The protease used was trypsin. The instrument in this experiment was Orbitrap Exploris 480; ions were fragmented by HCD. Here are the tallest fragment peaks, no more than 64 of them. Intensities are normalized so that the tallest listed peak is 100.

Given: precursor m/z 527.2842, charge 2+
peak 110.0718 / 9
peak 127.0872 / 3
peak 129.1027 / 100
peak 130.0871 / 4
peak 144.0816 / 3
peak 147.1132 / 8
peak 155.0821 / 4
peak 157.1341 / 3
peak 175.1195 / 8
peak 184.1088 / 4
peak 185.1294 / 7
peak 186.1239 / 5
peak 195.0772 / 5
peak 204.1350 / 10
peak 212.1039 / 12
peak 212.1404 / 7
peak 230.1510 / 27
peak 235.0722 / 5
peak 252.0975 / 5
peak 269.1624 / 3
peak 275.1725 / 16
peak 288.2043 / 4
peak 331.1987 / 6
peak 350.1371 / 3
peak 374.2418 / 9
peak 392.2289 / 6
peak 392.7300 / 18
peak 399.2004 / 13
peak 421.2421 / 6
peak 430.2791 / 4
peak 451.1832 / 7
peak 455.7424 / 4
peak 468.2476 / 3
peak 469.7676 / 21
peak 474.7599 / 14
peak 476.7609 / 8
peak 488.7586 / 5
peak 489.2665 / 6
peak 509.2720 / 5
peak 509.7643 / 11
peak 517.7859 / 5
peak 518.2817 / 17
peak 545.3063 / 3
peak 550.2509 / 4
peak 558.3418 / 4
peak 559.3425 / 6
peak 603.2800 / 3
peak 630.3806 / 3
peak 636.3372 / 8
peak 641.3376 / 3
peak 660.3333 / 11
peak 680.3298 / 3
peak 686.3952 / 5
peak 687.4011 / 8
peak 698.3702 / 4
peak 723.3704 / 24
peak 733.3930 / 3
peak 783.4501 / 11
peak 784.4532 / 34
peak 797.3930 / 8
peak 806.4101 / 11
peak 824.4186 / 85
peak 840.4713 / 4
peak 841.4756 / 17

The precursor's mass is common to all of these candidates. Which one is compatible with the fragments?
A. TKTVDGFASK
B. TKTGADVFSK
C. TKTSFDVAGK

C
How many b and y ions match? 7 for A, 6 for B and 12 for C.

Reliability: 99%
Peak labels:
129.10 y1-H2O
130.09 y1-NH3
147.11 y1
186.12 y2-H2O
204.14 y2
212.14 b2-H2O
230.15 b2
275.17 y3
331.20 b3
350.14 int SFD
374.24 y4
451.18 int TSFD
468.25 y9-NH3^2
476.76 y9^2
489.27 y5
518.28 prec-H2O^2
636.34 y6
680.33 b6
723.37 y7
806.41 y8-H2O
824.42 y8